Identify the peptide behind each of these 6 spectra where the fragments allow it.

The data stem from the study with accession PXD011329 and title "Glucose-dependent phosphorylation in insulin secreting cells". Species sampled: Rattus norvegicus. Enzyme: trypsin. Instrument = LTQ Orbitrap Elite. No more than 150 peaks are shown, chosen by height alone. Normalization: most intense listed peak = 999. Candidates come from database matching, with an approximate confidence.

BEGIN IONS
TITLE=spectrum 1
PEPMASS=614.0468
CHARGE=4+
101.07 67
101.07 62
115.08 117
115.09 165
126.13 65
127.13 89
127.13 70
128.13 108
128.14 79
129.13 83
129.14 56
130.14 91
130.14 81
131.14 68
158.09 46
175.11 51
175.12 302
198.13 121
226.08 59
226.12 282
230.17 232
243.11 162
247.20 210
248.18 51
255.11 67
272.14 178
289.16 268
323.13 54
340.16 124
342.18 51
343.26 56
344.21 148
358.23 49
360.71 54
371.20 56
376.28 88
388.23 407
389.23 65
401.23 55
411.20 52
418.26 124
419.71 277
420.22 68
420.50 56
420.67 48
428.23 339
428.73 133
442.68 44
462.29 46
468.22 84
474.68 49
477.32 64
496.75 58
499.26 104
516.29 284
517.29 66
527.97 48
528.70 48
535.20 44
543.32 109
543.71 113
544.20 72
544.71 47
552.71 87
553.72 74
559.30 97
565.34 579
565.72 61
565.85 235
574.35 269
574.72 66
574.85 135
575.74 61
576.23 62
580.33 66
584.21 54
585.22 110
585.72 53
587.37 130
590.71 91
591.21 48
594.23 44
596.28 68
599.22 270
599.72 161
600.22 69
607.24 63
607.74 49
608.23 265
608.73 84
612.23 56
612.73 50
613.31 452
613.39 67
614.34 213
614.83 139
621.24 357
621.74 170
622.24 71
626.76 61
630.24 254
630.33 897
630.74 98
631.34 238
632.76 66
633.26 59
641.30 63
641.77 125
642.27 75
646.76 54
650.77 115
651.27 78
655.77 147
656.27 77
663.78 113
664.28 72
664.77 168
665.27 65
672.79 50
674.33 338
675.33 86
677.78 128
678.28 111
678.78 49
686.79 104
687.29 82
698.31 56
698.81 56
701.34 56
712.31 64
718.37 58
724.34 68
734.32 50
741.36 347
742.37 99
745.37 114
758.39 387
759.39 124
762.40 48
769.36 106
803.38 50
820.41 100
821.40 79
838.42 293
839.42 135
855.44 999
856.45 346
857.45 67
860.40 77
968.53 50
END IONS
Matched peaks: no ion series assigned
Possible identities: no reliable match
Measured neutral mass: 2452.158 Da

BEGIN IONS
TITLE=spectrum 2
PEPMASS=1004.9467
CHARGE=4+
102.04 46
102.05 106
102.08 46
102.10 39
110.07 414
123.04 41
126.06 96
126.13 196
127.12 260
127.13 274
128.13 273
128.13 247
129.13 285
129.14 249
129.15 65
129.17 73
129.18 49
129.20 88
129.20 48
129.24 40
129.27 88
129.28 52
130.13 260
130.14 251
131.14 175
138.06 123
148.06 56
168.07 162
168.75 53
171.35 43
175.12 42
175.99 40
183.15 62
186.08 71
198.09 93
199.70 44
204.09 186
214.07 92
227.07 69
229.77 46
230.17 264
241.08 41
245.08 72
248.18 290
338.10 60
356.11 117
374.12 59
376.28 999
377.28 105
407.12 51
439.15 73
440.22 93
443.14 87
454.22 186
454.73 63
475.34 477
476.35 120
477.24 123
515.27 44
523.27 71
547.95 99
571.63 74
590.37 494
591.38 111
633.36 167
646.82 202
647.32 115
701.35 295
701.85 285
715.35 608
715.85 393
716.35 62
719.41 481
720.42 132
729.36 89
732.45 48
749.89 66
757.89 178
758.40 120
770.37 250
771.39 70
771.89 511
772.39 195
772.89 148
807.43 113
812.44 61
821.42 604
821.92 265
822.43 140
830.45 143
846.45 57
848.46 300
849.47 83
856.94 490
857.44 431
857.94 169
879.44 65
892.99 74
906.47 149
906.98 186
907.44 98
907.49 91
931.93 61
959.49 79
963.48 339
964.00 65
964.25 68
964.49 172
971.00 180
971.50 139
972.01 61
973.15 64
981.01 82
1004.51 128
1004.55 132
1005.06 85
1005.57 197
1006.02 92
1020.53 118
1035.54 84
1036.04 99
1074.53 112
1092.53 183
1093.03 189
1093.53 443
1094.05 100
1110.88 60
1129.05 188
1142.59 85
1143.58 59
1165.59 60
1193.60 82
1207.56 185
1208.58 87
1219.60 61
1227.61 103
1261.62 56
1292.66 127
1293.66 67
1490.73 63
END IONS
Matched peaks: no ion series assigned
Possible identities: no reliable match
Measured neutral mass: 4015.758 Da

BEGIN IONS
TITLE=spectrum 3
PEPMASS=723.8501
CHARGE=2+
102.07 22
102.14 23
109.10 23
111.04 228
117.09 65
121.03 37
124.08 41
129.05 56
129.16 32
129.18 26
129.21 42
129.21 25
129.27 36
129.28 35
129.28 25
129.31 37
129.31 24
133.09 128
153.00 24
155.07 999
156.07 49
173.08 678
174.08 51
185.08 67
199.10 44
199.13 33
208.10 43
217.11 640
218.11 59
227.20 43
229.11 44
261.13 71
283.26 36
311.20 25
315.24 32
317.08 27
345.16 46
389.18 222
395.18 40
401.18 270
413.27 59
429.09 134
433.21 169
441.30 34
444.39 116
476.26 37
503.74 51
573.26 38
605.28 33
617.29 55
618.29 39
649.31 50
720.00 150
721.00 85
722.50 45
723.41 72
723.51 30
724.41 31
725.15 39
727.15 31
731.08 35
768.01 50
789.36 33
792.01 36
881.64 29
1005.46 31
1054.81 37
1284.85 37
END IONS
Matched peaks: no ion series assigned
Possible identities: unidentified
Measured neutral mass: 1445.686 Da

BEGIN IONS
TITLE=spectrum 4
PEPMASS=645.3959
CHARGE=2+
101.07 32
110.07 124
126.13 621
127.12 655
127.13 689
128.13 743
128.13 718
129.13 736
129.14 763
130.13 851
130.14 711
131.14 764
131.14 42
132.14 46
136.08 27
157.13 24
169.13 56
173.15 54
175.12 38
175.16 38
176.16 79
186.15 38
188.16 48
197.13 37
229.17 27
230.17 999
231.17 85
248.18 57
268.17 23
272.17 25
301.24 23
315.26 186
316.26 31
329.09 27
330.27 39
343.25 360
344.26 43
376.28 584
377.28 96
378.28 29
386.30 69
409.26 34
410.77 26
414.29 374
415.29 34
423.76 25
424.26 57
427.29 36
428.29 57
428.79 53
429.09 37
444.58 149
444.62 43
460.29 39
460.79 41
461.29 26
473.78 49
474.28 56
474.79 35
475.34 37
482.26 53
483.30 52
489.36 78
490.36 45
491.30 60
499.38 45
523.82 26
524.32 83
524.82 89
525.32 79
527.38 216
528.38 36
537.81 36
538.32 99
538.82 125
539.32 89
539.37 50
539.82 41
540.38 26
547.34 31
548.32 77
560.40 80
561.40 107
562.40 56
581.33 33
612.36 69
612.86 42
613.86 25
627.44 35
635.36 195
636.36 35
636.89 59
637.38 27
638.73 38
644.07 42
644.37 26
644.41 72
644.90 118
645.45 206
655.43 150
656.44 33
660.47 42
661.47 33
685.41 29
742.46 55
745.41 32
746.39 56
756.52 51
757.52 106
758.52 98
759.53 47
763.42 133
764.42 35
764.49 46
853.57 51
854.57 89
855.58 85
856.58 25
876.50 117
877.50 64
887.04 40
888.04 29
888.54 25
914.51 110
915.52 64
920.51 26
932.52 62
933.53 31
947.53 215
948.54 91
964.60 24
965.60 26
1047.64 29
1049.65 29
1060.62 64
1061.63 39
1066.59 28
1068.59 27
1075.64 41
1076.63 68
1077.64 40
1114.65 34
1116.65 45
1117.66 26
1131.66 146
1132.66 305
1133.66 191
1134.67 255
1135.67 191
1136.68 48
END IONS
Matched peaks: no ion series assigned
Possible identities: no reliable match
Measured neutral mass: 1288.777 Da

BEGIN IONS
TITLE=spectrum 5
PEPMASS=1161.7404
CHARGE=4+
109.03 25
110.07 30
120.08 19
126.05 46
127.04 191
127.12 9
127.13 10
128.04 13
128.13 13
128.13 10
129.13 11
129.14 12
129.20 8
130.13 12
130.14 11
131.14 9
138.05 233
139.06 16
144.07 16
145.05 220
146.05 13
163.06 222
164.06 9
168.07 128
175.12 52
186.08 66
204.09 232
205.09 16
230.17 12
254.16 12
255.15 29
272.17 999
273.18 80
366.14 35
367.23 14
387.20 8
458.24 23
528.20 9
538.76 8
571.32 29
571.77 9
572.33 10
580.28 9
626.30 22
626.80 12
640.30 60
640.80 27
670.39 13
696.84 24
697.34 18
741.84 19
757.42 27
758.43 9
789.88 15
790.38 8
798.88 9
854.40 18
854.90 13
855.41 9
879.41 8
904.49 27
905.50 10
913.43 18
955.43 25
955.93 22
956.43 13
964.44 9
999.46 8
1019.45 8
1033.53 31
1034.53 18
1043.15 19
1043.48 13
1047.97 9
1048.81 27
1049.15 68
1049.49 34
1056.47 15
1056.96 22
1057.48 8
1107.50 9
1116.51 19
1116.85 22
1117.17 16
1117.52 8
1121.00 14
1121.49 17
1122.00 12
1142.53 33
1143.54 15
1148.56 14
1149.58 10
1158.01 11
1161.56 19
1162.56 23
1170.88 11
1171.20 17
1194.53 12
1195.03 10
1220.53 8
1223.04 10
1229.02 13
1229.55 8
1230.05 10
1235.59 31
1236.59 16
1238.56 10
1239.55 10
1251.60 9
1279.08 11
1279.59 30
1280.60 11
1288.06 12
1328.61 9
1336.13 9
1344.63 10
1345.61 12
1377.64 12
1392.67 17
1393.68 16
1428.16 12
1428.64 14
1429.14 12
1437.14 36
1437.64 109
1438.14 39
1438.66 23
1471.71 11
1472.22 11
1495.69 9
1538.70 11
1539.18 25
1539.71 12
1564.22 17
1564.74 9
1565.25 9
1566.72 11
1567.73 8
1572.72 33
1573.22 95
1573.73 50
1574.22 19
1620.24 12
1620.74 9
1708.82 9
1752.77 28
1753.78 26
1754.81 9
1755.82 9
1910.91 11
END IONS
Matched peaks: no ion series assigned
Possible identities: none found
Measured neutral mass: 4642.932 Da

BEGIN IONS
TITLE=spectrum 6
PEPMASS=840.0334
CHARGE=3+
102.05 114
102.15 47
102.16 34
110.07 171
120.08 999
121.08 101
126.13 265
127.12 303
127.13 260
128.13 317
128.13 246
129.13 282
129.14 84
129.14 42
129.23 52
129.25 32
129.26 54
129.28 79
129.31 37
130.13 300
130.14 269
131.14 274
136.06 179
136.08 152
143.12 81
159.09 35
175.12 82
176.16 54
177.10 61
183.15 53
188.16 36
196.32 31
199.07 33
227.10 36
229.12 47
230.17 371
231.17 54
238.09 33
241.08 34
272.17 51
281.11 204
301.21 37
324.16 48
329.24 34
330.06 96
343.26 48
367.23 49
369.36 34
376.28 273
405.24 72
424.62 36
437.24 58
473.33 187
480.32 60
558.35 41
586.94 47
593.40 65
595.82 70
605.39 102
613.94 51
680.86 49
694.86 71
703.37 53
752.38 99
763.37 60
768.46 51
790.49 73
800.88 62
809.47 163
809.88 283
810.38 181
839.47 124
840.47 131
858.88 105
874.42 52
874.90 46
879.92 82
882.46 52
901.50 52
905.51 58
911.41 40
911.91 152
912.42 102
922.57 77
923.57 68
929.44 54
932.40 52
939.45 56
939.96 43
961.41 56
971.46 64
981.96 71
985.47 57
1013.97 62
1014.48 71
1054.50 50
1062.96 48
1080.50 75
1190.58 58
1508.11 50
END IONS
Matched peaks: no ion series assigned
Possible identities: none found
Measured neutral mass: 2517.078 Da